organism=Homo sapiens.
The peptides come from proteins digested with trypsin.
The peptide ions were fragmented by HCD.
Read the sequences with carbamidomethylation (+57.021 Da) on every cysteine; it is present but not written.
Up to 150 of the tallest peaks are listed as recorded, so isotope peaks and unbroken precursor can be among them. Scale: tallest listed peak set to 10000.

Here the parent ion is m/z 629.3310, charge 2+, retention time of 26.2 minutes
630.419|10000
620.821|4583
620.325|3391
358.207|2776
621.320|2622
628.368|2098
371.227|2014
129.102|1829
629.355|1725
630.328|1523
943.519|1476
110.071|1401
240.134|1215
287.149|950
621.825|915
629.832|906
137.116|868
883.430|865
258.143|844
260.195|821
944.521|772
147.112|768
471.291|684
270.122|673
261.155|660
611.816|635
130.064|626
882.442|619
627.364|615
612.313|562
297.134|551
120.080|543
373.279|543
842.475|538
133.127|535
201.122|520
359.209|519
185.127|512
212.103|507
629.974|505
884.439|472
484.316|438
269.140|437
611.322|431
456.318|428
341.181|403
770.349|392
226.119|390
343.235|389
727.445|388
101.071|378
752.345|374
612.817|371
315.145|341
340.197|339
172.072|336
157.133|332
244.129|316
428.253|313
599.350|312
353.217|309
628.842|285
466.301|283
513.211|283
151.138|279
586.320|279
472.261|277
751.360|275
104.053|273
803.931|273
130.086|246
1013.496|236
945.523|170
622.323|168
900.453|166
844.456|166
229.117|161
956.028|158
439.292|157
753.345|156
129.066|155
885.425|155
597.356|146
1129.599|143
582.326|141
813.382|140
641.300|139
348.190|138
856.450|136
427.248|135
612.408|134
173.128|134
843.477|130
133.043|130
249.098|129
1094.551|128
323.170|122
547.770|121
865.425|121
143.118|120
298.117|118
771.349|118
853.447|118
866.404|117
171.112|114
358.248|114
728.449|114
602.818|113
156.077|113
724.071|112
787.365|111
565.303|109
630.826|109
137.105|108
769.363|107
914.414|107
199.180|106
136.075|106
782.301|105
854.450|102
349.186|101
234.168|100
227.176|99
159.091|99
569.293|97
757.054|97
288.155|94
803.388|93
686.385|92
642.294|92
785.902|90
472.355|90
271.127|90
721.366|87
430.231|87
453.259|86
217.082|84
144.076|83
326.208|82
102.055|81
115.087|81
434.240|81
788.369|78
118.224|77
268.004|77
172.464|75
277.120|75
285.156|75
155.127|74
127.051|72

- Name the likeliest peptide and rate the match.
  #1 QWTDKQLPNK	confident, 99%

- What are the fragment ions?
  y(1) 147.112 | y(2) 261.155 | y(3) 358.207 | y(4) 471.291 | y(5) 599.350 | y(6) 727.445 | y(7) 842.475 | y(8) 943.519 | y(8)^2 472.261 | y(9) 1129.599 | y(9)^2 565.303 | b(2) 315.145 | b(6) 787.365 | b(7) 900.453 | y(1)-18 129.102 | y(1)-17 130.086 | y(2)-17 244.129 | y(3)-18 340.197 | y(3)-17 341.181 | y(5)-17 582.326 | b(2)-18 297.134 | b(2)-17 298.117 | b(4)-18 513.211 | b(5)-18 641.300 | b(5)-17 642.294 | b(6)-18 769.363 | b(6)-17 770.349 | b(7)-18 882.442 | b(7)-17 883.430 | b(9)-17^2 547.770 | a(1) 101.071 | a(2) 287.149 | precursor-18^2 620.325 | precursor-17^2 620.821 | internal PN 212.103 | internal TD 217.082 | W immonium 159.091 | a(2)+i 288.155 | y(3)+i 359.209 | precursor-17^2+i 621.320 | precursor-17^2+2i 621.825 | precursor-17^2+3i 622.323 | y(6)+i 728.449 | b(6)-17+i 771.349 | b(6)+i 788.369 | y(7)+i 843.477 | b(7)-17+i 884.439 | y(8)+i 944.521 | y(8)+2i 945.523

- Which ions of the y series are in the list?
  y1, y2, y3, y4, y5, y6, y7, y8 and y9.